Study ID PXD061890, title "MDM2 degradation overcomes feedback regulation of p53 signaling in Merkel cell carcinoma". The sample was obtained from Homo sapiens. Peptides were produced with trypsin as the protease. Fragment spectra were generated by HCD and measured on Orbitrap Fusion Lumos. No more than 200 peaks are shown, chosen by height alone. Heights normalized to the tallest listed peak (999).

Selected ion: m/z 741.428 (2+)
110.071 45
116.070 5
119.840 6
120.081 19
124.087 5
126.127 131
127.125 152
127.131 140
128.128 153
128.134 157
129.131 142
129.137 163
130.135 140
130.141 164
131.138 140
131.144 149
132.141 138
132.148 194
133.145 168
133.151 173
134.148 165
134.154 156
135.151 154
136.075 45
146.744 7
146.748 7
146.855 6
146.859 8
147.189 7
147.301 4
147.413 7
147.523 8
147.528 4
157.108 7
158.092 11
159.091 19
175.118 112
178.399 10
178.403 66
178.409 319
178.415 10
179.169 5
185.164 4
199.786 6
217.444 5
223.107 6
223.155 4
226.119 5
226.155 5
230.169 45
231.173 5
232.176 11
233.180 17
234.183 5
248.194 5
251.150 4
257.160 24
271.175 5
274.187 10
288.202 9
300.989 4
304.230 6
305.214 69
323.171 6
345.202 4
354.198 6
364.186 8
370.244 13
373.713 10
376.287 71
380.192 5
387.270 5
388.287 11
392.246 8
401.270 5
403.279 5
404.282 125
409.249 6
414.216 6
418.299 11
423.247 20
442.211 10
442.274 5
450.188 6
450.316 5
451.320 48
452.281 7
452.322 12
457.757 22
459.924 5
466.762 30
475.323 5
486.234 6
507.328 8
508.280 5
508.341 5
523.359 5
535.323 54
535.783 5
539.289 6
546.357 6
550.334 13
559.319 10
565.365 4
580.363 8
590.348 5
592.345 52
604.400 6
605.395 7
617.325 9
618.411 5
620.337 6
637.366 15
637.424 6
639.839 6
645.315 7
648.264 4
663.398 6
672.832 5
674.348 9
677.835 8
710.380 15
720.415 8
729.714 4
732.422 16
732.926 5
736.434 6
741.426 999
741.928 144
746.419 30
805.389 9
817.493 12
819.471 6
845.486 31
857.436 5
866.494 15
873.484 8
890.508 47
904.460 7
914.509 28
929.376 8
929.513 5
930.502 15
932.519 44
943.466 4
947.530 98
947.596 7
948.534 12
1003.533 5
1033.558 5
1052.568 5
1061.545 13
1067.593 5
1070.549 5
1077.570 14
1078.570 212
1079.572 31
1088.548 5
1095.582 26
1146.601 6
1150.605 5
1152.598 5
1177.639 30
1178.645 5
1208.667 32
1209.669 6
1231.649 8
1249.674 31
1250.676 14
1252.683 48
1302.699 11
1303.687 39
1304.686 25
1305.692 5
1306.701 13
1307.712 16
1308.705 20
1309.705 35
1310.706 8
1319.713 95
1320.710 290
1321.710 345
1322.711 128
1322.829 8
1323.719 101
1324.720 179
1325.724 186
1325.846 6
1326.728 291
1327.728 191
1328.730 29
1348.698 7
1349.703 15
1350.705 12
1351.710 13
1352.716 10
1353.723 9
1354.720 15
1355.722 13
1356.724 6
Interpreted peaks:
126.127,tag reporter
127.125,tag reporter
127.131,tag reporter
128.128,tag reporter
128.134,tag reporter
129.131,tag reporter
129.137,tag reporter
130.135,tag reporter
130.141,tag reporter
131.138,tag reporter
131.144,tag reporter
132.141,tag reporter
132.148,tag reporter
133.145,tag reporter
133.151,tag reporter
134.148,tag reporter
134.154,tag reporter
135.151,tag reporter
136.075,Y immonium
157.108,y1-H2O
158.092,y1-NH3
175.118,y1
257.160,y2-NH3
274.187,y2
305.214,tag ion
364.186,internal SYL
370.244,y3-NH3
376.287,a1
387.270,y3
404.282,b1
507.328,a2
535.323,b2
550.334,y4
592.345,b3
617.325,internal PGVSYL
620.337,y5-NH3
637.366,y5
732.422,parent-H2O^2+
732.926,parent-H2O^2+ M+1
736.434,y6
741.426,parent^2+
741.928,parent^2+ M+1
746.419,b5
817.493,a6
845.486,b6
873.484,y8-NH3
890.508,y8
914.509,b7-H2O
929.513,y9-H2O
930.502,y9-NH3
932.519,b7
947.530,y9
948.534,y9 M+1
1061.545,y10-NH3
1067.593,a8
1077.570,b8-H2O
1078.570,y10
1079.572,y10 M+1
1095.582,b8
1208.667,b9
1209.669,b9 M+1
Proposed peptides:
1) [TMTpro]-VMGPGVSYLVR, near certain, 99%
Modifications: a TMTpro tag on the N-terminus
Monoisotopic mass: 1480.8397 Da
Intensity explained: 60%
Protein match: SHC-transforming protein 1 (SHC1, P29353)
Measured neutral mass: 1480.841 Da
Order taken from the database: P4-G5